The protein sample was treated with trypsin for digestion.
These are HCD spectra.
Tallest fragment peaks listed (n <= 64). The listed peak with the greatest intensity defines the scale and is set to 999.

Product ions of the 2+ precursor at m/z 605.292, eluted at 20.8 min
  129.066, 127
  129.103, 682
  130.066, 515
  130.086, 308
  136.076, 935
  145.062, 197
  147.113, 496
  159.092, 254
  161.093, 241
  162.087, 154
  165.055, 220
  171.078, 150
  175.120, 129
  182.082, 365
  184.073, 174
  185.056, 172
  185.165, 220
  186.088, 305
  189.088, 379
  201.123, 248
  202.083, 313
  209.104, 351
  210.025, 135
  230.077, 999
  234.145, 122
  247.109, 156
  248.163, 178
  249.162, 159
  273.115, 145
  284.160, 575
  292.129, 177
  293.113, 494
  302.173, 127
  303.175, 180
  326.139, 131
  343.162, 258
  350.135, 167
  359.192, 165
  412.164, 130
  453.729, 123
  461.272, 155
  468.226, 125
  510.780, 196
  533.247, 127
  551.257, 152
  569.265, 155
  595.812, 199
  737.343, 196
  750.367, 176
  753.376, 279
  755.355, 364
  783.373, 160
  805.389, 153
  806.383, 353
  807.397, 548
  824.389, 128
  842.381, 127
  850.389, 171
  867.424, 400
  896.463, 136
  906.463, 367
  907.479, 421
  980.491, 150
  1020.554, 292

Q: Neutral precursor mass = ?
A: From (m/z − 1.00728) × 2 we get 1208.569 Da.

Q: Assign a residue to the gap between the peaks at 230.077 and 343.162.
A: The match is leucine or isoleucine (L/I): gap 113.085, residue mass 113.084.

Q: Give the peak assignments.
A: 230.077 -> b2, 136.076 -> Imm-Y, 129.103 -> y1-H2O, 147.113 -> y1, 867.424 -> y7, 202.083 -> a2, 130.086 -> y1-NH3, 753.376 -> y6, 343.162 -> b3, 850.389 -> y7-NH3, 461.272 -> y4, 326.139 -> b3-NH3, 234.145 -> y2

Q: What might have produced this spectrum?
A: {"NDINYENLSK": 0.99}

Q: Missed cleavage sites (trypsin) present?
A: Zero missed sites.

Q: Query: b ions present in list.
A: b2 and b3.

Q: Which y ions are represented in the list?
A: y1, y2, y4, y6 and y7.